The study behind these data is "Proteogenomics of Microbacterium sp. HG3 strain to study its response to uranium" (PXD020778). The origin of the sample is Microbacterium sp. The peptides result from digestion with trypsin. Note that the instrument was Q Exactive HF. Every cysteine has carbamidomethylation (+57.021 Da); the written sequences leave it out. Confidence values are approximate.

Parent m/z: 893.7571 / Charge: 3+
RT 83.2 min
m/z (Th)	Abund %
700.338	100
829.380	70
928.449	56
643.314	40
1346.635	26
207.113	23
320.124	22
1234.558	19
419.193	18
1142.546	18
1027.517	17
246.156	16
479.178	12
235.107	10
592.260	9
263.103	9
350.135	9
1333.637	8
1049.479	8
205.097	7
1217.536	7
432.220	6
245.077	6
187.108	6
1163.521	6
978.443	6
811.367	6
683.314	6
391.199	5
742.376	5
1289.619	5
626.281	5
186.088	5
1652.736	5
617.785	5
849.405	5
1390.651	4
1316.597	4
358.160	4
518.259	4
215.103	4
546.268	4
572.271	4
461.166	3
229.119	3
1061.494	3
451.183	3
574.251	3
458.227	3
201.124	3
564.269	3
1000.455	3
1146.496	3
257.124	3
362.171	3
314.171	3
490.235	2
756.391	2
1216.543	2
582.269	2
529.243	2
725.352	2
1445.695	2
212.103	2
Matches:
#1 SFDEIKEEANAVGFDVVEGPNGEAR	99%
Mods: none
Molecular formula: C115H175N31O43
Calculated monoisotopic mass: 2678.2460 Da
Explained intensity: 93%
Backbone bonds with an ion: 20 of 24
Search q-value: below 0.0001
Order not fixed by the main ion series: S1-F2, K6-E7, G22-E23, A24-R25
Fragment matches:
186.088,AN internal
187.108,DV-CO internal
201.124,VE-CO internal
205.097,GF internal
207.113,a(2)
212.103,PN internal
215.103,DV internal
229.119,VE internal
235.107,b(2)
245.077,DE internal
246.156,y(2)
257.124,ANA internal
263.103,FD internal
314.171,DVV internal
320.124,GFD internal
350.135,b(3)
358.160,DEI internal
362.171,FDV internal
419.193,VGFD internal
432.220,y(4)
451.183,a(4)
458.227,KEEA internal
461.166,b(4)-H2O
479.178,b(4)
546.268,y(5)
564.269,a(5)
574.251,b(5)-H2O
582.269,b(10) 2+
592.260,b(5)
617.785,b(11) 2+
643.314,y(6)
683.314,y(7)-NH3
700.338,y(7)
811.367,y(8)-H2O
829.380,y(8)
849.405,b(7)
928.449,y(9)
978.443,b(8)
1027.517,y(10)
1049.479,b(9)
1142.546,y(11)
1146.496,b(10)-NH3
1163.521,b(10)
1216.543,b(11)-H2O
1234.558,b(11)
1289.619,y(12)
1316.597,b(12)-NH3
1333.637,b(12)
1346.635,y(13)
1390.651,b(13)
1445.695,y(14)
1652.736,b(15)